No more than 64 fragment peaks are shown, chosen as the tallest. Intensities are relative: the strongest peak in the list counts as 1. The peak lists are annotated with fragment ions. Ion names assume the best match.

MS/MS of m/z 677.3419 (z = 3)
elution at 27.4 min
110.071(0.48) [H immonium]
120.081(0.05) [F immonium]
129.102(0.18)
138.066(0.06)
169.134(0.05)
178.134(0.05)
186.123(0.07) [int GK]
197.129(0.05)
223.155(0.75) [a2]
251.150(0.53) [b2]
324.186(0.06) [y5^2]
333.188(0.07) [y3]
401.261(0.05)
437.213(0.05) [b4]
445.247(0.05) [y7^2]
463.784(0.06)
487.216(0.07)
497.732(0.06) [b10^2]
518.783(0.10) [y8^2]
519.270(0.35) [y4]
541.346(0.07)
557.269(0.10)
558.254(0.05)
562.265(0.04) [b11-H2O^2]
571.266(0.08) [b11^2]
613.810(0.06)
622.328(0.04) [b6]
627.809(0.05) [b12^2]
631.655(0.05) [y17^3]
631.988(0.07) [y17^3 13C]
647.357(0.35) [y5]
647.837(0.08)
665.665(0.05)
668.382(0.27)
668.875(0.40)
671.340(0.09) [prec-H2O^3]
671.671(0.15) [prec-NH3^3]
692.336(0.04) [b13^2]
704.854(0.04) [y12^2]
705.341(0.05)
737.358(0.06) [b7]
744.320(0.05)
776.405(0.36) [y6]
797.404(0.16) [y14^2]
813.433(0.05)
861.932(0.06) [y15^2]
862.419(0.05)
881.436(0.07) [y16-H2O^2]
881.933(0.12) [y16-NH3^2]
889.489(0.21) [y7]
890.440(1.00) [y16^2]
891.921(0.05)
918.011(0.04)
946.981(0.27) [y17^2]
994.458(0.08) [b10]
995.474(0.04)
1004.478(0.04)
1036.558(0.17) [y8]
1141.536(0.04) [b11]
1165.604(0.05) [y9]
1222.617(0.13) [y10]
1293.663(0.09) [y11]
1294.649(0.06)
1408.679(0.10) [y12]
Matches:
1. HIGEGKDAGEFLEKWTRG: 0.99
Mods: none
Calculated monoisotopic mass: 2029.0017 Da
Mass error: +1.0 ppm
Explained intensity: 76%
Bond coverage: 14 of 17
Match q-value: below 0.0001
Taxon: Akkermansia muciniphila
Neutral mass: 2029.004 Da
Order not shown by the fragments: G5-K6, T16-G18

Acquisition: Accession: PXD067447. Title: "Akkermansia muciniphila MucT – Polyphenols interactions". organism=Akkermansia muciniphila ATCC BAA-835. The sample: strain: MucT (ATCC BAA-835); material: cells; medium: basal medium; treatment: vehicle control; time: 12 h. The proteins were cleaved with trypsin. Mass spectrometer: Orbitrap Exploris 480. Fragmentation method: HCD.